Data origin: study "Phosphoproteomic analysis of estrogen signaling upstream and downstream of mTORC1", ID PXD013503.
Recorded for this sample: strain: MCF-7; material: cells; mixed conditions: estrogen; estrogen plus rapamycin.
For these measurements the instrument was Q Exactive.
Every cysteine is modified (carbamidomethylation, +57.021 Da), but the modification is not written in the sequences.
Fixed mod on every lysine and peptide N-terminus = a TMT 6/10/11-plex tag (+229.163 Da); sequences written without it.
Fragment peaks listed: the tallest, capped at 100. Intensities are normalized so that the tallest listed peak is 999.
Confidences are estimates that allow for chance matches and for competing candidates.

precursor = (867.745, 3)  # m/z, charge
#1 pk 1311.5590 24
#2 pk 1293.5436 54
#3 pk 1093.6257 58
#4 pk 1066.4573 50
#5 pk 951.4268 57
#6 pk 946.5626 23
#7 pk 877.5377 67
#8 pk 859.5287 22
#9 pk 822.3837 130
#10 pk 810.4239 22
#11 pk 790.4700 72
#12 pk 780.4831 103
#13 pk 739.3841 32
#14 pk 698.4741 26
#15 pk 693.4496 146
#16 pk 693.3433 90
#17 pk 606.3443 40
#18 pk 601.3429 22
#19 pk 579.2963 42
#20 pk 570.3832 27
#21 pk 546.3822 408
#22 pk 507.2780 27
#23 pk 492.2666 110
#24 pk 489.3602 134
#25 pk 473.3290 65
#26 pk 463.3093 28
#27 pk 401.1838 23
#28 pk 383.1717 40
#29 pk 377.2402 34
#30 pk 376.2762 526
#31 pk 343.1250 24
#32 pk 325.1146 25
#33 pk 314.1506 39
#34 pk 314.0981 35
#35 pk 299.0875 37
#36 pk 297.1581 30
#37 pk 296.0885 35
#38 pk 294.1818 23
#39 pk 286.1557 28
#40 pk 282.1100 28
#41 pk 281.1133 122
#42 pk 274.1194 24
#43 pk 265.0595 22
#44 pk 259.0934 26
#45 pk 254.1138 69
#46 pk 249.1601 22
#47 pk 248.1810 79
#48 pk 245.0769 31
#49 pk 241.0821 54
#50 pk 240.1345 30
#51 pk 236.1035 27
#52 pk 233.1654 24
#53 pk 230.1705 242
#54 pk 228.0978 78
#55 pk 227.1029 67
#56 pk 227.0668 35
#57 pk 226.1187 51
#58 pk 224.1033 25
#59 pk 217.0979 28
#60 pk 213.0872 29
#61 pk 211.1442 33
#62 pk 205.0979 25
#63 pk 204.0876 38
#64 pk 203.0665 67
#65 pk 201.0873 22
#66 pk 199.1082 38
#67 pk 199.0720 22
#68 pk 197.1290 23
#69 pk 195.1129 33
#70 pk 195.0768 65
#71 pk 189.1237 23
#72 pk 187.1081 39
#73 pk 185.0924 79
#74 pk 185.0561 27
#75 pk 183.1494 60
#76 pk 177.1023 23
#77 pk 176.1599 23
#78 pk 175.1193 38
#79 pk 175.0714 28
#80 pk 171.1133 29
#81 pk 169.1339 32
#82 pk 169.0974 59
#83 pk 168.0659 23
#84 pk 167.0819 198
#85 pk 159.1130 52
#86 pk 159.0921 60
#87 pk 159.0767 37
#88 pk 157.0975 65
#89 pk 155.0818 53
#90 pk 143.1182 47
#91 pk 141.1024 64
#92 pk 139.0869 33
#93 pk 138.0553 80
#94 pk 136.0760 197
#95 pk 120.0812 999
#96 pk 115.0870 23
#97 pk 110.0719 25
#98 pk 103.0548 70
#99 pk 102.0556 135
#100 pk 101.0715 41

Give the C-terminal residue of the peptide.
The residue is lysine (K).

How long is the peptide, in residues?
Length: 19 residues.

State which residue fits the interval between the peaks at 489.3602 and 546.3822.
The separation is 57.0220, consistent with glycine (G) at residue mass 57.0215.

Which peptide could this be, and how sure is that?
FDSNEEDSASVFS(+79.97)PSFGLK (confidence 98%)

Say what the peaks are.
102.0556 -> imm(E), 120.0812 -> imm(F), 143.1182 -> GL-CO internal, 157.0975 -> PS-CO internal, 159.0767 -> SA internal, 159.1130 -> SV-CO internal, 167.0819 -> PS-H2O internal, 169.0974 -> SV-H2O internal, 171.1133 -> GL internal, 175.0714 -> DS-CO internal, 177.1023 -> FG-CO internal, 185.0561 -> DS-H2O internal, 185.0924 -> PS internal, 187.1081 -> SV internal, 203.0665 -> DS internal, 205.0979 -> FG internal, 227.0668 -> ED-H2O internal, 230.1705 -> cleaved tag, 241.0821 -> EE-H2O internal, 245.0769 -> ED internal, 259.0934 -> EE internal, 265.0595 -> S(+79.97)P internal, 376.2762 -> y1, 377.2402 -> b1, 489.3602 -> y2, 492.2666 -> b2, 546.3822 -> y3, 579.2963 -> b3, 693.3433 -> b4, 693.4496 -> y4, 780.4831 -> y5, 822.3837 -> b5, 859.5287 -> y6-H2O, 877.5377 -> y6, 946.5626 -> y7-H3PO4, 951.4268 -> b6, 1066.4573 -> b7, 1093.6257 -> y8-H3PO4, 1293.5436 -> b10-H2O, 1311.5590 -> b10

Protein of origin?
DNA topoisomerase 2-beta (TOP2B, Q02880), residues 1464 to 1482.

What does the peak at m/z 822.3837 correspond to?
mz=822.3837; ion=b5; description=the first 5 residues (FDSNE), charge 1+

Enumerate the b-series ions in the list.
b1, b2, b3, b4, b5, b6, b7 and b10.

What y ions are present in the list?
y1, y2, y3, y4, y5 and y6.